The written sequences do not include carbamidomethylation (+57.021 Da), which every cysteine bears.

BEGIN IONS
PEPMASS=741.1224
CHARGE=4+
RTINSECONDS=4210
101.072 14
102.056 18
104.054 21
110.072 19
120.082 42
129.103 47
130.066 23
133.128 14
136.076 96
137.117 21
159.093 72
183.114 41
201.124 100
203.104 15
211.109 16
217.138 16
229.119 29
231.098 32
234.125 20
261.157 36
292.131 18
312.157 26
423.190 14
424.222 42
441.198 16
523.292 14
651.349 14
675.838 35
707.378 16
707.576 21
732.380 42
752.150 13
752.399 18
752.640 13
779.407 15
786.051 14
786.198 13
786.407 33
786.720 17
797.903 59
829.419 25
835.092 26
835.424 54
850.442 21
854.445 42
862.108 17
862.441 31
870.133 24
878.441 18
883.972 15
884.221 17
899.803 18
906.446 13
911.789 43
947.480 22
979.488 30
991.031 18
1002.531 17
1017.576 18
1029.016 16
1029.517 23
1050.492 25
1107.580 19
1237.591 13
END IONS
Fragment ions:
- 261.16: y3
- 424.22: y4
- 523.29: y5
- 651.35: y6
- 779.41: y7
- 850.44: y8
- 979.49: y9
- 1107.58: y10
- 675.84: y12++
- 732.38: y13++
- 797.90: y14++
- 854.45: y15++
- 947.48: y16++
- 1029.02: y17++
- 835.09: y21+++
- 911.79: y23+++
- 229.12: b2
- 129.10: y1-H2O
- 211.11: b2-H2O
- 312.16: b3-H2O
- 441.20: b4-H2O
- 1050.49: b9-H2O
- 102.06: a1
- 201.12: a2
- 203.10: TE-CO internal
- 231.10: TE internal
- 101.07: imm Q
- 104.05: imm M
- 120.08: imm F
- 136.08: imm Y
- 159.09: imm W
- 835.42: y21+++ iso1
- 1029.52: y17++ iso1
Top hit: EVTEFGNKYWLMLNEKEAQQVYGGK
Match confidence: 99%
Modified residues: none
Theoretical neutral mass: 2960.4378 Da
Precursor error: +7.6 ppm
Explained intensity: 66%
Precursor neutral mass: 2960.460 Da

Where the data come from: The biological material was derived from Homo sapiens. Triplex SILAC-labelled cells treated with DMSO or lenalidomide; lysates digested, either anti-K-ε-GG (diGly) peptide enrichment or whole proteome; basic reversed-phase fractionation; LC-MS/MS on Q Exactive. Conditions of this sample: extract: whole proteome; method: triplex SILAC (light/medium/heavy), basic reversed-phase fractionation, Q Exactive; silac mix: light DMSO, medium lenalidomide 1 uM, heavy lenalidomide 10 uM; fraction: 15. The digest was prepared with trypsin. The peptide ions were fragmented by HCD.